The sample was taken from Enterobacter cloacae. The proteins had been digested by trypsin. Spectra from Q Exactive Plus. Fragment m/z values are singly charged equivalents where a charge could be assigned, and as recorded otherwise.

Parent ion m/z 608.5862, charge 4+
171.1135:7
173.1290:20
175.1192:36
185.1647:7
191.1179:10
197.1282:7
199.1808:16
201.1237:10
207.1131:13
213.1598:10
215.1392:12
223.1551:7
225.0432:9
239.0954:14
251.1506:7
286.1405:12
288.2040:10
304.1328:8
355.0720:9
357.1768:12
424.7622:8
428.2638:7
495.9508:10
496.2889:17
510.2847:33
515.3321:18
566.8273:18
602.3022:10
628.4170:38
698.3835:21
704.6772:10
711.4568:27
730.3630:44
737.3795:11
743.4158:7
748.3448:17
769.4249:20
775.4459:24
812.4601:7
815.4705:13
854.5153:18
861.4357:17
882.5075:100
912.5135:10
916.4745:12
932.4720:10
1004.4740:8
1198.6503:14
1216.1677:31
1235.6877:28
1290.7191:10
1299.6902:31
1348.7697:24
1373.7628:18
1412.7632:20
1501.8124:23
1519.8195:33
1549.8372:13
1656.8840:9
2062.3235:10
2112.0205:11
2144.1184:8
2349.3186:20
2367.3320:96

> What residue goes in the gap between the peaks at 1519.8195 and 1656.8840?
It works out to 137.0645, which fits histidine (H) (residue mass 137.0589).

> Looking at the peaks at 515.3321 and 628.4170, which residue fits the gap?
The spacing comes out at 113.0849. That corresponds to leucine or isoleucine (L/I), residue mass 113.0841.

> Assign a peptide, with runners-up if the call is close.
LIARDEALHLTGTQHM[Oxidation]LNLLR - 99%

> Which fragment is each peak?
175.12 is y(1); 197.13 is internal LT-H2O; 199.18 is a(2); 215.14 is internal LT; 223.16 is internal LH-CO; 251.15 is internal LH; 288.20 is y(2); 510.28 is b(9)++; 515.33 is y(4); 566.83 is b(10)++; 628.42 is y(5); 698.38 is b(6); 711.46 is y(6)-CH4SO; 769.42 is b(7); 775.45 is y(6); 854.52 is a(8); 882.51 is b(8); 912.51 is y(7); 1198.65 is y(10); 1216.17 is precursor++; 1235.69 is y(11)-CH4SO; 1290.72 is b(12); 1299.69 is y(11); 1348.77 is y(12)-CH4SO; 1373.76 is b(13)-H2O; 1412.76 is y(12); 1501.81 is b(14)-H2O; 1519.82 is b(14); 1549.84 is y(13); 1656.88 is b(15); 2144.12 is b(19)